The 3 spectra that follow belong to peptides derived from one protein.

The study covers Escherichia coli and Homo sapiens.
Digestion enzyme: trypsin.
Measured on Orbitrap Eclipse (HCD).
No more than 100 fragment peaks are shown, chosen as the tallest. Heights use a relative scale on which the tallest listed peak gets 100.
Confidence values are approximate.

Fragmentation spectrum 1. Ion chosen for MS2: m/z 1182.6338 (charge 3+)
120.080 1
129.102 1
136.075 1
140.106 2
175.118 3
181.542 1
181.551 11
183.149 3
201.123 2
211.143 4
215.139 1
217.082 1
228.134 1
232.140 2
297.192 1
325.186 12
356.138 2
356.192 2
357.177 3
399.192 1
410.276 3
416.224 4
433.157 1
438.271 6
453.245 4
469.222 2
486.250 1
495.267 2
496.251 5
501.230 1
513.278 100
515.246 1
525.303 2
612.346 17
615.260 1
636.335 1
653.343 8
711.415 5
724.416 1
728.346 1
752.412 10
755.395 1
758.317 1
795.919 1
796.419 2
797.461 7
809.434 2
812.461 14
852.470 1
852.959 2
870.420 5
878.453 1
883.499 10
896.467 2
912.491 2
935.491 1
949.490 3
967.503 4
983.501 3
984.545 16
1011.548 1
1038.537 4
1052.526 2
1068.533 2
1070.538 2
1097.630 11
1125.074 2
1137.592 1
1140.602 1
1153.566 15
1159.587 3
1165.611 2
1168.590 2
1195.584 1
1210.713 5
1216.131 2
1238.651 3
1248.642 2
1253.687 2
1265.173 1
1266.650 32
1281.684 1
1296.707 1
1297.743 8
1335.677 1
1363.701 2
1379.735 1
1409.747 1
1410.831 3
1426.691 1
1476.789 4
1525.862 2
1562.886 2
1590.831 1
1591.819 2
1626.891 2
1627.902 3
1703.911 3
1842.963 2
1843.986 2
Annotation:
175.118,y1
232.140,y2
416.224,y4
513.278,y5
612.346,y6
711.415,y7
812.461,y8
883.499,y9
984.545,y10
1097.630,y11
1210.713,y12
1297.743,y13
1410.831,y14
1525.862,y15
1626.891,y16
1842.963,y18
356.138,b3
469.222,b4
653.343,b5
752.412,b6
809.434,b7
896.467,b8
967.503,b9
1038.537,b10
1153.566,b11
1266.650,b12
1363.701,b13
1476.789,b14
1590.831,b15
795.919,b15^2
1703.911,b16
1068.533,b20^2
1125.074,b21^2
1168.590,b22^2
1281.684,b24^2
495.267,y5-H2O
496.251,y5-NH3
878.453,b8-H2O
949.490,b9-H2O
1248.642,b12-H2O
1159.587,b22-H2O^2
1216.131,b23-H2O^2
724.416,a6
1238.651,a12
183.149,internal-IP-CO
201.123,internal-IS
211.143,internal-IP
215.139,internal-LT
217.082,internal-SE
228.134,internal-IN
325.186,internal-PIN
433.157,internal-SETD
438.271,internal-IPIN
525.303,internal-PINIS
796.419,b15^2 iso1
1627.902,y16 iso1
Best match: MSHLK(prop)VGSAADIPINISETDLSLLTATVVPPSGR - strong, 90%

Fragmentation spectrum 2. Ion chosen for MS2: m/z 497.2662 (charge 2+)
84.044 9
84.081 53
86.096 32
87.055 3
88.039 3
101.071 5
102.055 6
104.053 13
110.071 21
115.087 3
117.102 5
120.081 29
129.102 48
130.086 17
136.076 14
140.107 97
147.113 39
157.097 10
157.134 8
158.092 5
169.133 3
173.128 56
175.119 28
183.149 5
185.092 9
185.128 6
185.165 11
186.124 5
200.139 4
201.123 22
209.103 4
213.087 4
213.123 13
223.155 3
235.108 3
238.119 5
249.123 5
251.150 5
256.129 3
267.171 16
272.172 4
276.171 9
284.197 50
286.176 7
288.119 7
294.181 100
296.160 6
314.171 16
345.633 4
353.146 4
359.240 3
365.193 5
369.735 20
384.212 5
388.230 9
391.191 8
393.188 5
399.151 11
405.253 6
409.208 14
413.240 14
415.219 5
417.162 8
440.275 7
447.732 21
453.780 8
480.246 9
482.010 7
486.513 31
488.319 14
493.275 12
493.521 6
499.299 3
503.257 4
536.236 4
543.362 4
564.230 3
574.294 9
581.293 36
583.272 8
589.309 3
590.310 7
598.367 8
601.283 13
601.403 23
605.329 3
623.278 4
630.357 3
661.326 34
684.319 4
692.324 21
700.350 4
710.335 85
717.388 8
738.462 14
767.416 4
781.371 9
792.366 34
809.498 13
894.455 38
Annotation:
147.113,y1
294.181,y2
409.208,y3
480.246,y4
581.293,y5
710.335,y6
894.455,y7
447.732,y7^2
284.197,b2
413.240,b3
700.350,b6
129.102,y1-H2O
130.086,y1-NH3
276.171,y2-H2O
692.324,y6-H2O
267.171,b2-NH3
288.119,internal-TAD
415.219,internal-K(prop)ET
417.162,internal-ETAD
84.044,immonium E-H2O
84.081,immonium K-NH3
88.039,immonium D
102.055,immonium E
120.081,immonium F
Best match: VK(prop)ETADFK - strong, 90%

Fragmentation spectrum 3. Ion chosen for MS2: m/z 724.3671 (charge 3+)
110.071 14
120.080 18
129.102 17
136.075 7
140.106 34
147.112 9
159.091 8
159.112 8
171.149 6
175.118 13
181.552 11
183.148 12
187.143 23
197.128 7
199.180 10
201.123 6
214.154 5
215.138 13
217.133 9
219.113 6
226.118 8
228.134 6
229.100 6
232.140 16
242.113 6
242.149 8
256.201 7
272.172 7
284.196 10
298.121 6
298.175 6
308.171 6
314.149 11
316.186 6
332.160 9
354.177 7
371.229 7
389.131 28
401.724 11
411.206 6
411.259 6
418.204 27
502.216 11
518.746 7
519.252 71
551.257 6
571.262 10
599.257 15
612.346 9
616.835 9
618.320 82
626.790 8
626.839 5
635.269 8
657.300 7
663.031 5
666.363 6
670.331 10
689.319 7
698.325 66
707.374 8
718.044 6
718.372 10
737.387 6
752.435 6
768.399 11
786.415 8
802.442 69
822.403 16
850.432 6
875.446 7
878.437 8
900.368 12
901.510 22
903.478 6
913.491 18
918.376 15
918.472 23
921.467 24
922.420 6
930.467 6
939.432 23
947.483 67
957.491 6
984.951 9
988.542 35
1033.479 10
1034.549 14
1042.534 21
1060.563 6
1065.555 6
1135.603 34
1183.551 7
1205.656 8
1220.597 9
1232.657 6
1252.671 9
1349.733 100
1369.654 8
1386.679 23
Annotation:
175.118,y1
232.140,y2
418.204,y4
519.252,y5
618.320,y6
802.442,y7
401.724,y7^2
901.510,y8
988.542,y9
1135.603,y10
1232.657,y11
616.835,y11^2
737.387,y14^2
219.113,b2
599.257,b5
698.325,b6
939.432,b9
518.746,b10^2
1183.551,b11
1369.654,b13
626.790,b12-H2O^2
571.262,a5
670.331,a6
197.128,internal-VP
201.123,internal-VT
242.113,internal-PGS
256.201,internal-VK(prop)-CO
284.196,internal-VK(prop)
314.149,internal-SPF-H2O
332.160,internal-SPF
371.229,internal-SVK(prop)
110.071,immonium H
120.080,immonium F
Best match: FADQHVPGSPFSVK(prop)VTGEGR - strong, 90%

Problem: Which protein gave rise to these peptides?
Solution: Filamin-A (FLNA, P21333, Homo sapiens).